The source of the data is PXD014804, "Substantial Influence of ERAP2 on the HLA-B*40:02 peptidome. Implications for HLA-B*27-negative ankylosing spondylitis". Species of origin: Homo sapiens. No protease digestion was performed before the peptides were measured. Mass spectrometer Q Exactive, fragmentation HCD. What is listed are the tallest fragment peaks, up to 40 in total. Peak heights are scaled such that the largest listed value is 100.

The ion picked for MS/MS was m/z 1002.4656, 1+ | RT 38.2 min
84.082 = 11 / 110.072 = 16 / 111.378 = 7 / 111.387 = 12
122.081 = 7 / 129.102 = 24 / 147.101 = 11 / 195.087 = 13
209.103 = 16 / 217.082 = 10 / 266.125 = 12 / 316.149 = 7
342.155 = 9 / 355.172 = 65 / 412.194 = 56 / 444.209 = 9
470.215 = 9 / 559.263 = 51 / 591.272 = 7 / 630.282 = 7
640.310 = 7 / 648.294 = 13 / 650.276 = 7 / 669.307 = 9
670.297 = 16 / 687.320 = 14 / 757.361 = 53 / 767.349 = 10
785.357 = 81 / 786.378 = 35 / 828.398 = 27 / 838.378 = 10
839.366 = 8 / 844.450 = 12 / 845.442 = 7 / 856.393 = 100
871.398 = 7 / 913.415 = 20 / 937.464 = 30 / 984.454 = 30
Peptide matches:
1) SEVQFGHAGA, probability 99%
Modified residues: none
Precursor mass error: +1.7 ppm
Matched intensity: 78%
Cleavages seen: 8 of 9
Protein match: ATP-citrate synthase (ACLY, P53396)
Residues: 754-763
Measured neutral mass: 1001.458 Da
Order not fixed by the main ion series: S1-E2
Peak assignments: 110.072 -> imm H; 195.087 -> int GH; 209.103 -> int HA; 217.082 -> b2; 266.125 -> int GHA; 316.149 -> b3; 342.155 -> int FGH; 355.172 -> y4; 412.194 -> y5; 444.209 -> b4; 470.215 -> int QFGH; 559.263 -> y6; 591.272 -> b5; 630.282 -> b6-H2O; 648.294 -> b6; 670.297 -> y7-NH3; 687.320 -> y7; 757.361 -> a7; 767.349 -> b7-H2O; 785.357 -> b7; 828.398 -> a8; 838.378 -> b8-H2O; 839.366 -> b8-NH3; 856.393 -> b8; 913.415 -> b9; 984.454 -> precursor-H2O